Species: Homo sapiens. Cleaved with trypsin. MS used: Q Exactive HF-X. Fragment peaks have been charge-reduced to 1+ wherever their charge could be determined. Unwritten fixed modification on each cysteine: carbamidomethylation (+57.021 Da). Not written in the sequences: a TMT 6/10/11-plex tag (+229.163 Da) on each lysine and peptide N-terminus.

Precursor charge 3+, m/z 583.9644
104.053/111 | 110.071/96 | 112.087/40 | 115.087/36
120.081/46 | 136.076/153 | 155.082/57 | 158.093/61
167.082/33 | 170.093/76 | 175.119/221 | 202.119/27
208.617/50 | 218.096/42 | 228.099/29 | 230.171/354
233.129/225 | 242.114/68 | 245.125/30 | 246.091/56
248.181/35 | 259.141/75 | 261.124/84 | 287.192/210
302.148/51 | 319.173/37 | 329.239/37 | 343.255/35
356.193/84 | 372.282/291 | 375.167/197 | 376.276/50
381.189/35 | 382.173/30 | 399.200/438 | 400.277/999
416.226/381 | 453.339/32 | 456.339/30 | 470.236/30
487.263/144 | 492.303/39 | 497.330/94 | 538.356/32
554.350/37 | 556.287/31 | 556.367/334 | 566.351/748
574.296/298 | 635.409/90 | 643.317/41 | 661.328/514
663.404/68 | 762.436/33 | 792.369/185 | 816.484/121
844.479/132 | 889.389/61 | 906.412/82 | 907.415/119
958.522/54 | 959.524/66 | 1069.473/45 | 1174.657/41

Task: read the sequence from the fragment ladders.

Given a precursor m/z of 583.9644 and a charge of 3+, the neutral mass equals 1748.871 Da.

The y ladder begins at 19.018 (water plus a proton) and is read from the C-terminus:
y1 175.119: +156.101 = R
y3 319.173: +144.054 = possibly G + S
y4 416.226: +97.053 = P
y5 487.263: +71.037 = A
y6 574.296: +87.033 = S
y7 661.328: +87.032 = S
y8 792.369: +131.041 = M
y9 906.412: +114.043 = N
y10 1069.473: +163.061 = Y
Remaining mass between the last y ion and MH+: 680.41 = residues left unassigned

The b ladder begins at 1.007 (a proton) and is read from the N-terminus:
b1 287.192: +286.185 = G with the terminal +229.16
b2 400.277: +113.085 = L/I
b3 497.330: +97.053 = P
b? 844.479: +347.149 = residues left unassigned
b? 958.522: +114.043 = N

The complement of y 1069.473 lies 184.08 from b 497.330: possibly P + S

What the steps support is GLP{184.08}YNMSSAP{144.054}R; they leave the rest open. L = Leu or Ile.

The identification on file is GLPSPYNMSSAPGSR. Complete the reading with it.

SP accounts for the 184.08 gap (calc. 184.085).
GS accounts for the 144.054 gap (calc. 144.053).
Peptide mass: 1748.872 Da (calculated).

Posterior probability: 99%
Assignments:
- 175.12: y1
- 319.17: y3
- 416.23: y4
- 208.62: y4^2+
- 487.26: y5
- 574.30: y6
- 661.33: y7
- 792.37: y8
- 906.41: y9
- 1069.47: y10
- 287.19: b1
- 400.28: b2
- 497.33: b3
- 844.48: b6
- 958.52: b7
- 158.09: y1-17
- 245.13: y2-17
- 302.15: y3-17
- 399.20: y4-17
- 470.24: y5-17
- 556.29: y6-18
- 643.32: y7-18
- 889.39: y9-17
- 566.35: b4-18
- 663.40: b5-18
- 372.28: a2
- 816.48: a6
- 155.08: int(PG)
- 218.10: int(NM-28)
- 233.13: int(PY-28)
- 242.11: int(PGS)
- 246.09: int(NM)
- 261.12: int(PY)
- 375.17: int(PYN)
- 104.05: imm(M)
- 112.09: imm(R-17)
- 136.08: imm(Y)
- 230.17: whole tag